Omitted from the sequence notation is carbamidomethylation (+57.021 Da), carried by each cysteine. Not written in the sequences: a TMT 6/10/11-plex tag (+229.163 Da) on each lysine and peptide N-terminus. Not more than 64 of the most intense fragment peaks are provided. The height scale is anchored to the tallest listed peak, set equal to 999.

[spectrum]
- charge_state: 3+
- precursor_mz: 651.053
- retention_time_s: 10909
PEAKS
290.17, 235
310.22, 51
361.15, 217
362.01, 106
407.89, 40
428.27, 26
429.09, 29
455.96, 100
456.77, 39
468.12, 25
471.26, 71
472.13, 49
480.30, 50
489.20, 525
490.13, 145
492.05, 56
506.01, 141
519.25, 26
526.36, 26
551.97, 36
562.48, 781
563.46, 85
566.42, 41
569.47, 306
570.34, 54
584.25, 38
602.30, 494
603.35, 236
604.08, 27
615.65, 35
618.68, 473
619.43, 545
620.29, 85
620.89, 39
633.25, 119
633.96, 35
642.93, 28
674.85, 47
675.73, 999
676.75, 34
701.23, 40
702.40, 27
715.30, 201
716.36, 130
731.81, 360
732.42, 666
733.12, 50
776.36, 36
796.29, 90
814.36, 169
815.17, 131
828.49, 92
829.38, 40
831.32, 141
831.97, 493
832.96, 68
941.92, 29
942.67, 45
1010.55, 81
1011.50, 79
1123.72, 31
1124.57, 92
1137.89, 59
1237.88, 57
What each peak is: [(290.17, "y2"), (361.15, "y3"), (489.20, "y4"), (602.30, "y5"), (715.30, "y6"), (828.49, "y7"), (569.47, "y10²⁺"), (701.23, "b5"), (814.36, "b6"), (1010.55, "b8"), (506.01, "b8²⁺"), (1123.72, "b9"), (562.48, "b9²⁺"), (618.68, "b10²⁺"), (675.73, "b11²⁺"), (732.42, "b12²⁺"), (831.97, "b14²⁺"), (584.25, "y5-H2O"), (796.29, "b13²⁺ or b6-H2O"), (490.13, "y4 isotope"), (603.35, "y5 isotope"), (829.38, "y7 isotope")]
Ranked matches: {"DGLADLPVLLLLQADR": "99%"}
Modifications: only the fixed ones
Formula: C85[13C]4H152N21[15N]O26
Monoisotopic mass: 1950.1353 Da
Bonds covered: 9 of 15
Organism: Paratrimastix pyriformis
Measured neutral mass: 1950.137 Da
Order not shown by the fragments: D1-D5, P7-V8, D15-R16

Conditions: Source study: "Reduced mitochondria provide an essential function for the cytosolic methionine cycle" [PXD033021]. Organism of origin: Paratrimastix pyriformis. The sample: material: cells; tmt channels: differential centrifugation subcellular fractions (LOPIT). For digestion, trypsin was used. These are CID spectra acquired on Orbitrap Fusion. Fragment tolerance: 0.5 m/z.